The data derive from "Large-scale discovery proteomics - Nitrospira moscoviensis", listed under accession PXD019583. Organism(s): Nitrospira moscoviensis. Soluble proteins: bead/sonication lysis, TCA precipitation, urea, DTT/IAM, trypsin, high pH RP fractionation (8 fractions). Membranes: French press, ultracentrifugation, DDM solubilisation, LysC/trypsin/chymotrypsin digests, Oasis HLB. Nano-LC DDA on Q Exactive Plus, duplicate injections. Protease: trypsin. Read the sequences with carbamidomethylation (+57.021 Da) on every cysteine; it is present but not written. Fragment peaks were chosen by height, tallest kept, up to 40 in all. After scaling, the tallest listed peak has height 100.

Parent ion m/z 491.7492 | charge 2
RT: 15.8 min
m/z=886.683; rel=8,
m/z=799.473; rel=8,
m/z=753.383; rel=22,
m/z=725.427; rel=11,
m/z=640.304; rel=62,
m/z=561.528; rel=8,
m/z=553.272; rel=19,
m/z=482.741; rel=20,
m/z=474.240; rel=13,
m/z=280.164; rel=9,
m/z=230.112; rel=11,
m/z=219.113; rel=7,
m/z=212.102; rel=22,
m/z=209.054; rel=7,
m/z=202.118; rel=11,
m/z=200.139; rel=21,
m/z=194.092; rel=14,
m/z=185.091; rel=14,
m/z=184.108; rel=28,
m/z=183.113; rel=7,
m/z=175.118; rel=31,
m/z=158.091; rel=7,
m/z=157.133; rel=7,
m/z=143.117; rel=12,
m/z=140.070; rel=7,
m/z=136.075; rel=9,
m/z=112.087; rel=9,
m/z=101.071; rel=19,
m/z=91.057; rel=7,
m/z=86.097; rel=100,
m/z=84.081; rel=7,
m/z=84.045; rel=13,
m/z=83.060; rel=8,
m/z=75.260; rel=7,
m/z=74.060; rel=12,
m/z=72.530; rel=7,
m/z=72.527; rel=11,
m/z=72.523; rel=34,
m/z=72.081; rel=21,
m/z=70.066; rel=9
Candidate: QTISSQYR
Assignment confidence: 0.99
Modifications: none; Molecular formula: C41H67N13O15; Calculated mass: 981.4880 Da; Precursor mass error: -4.2 ppm; Explained intensity: 56%; Cleavages seen: 4 of 7; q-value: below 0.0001; Source protein: DNA 3'-5' helicase (NITMOv2_1186, A0A0K2G9J8); Protein's organism: Nitrospira moscoviensis; Precursor neutral mass: 981.484 Da
Marked peaks: 175.118: y1, 553.272: y4, 640.304: y5, 753.383: y6, 230.112: b2, 158.091: y1-NH3, 212.102: b2-H2O, 101.071: a1, 202.118: a2, 482.741: precursor-H2O^2, 74.060: imm. T, 84.045: imm. Q-NH3, 86.097: imm. L/I, 112.087: imm. R-NH3, 136.075: imm. Y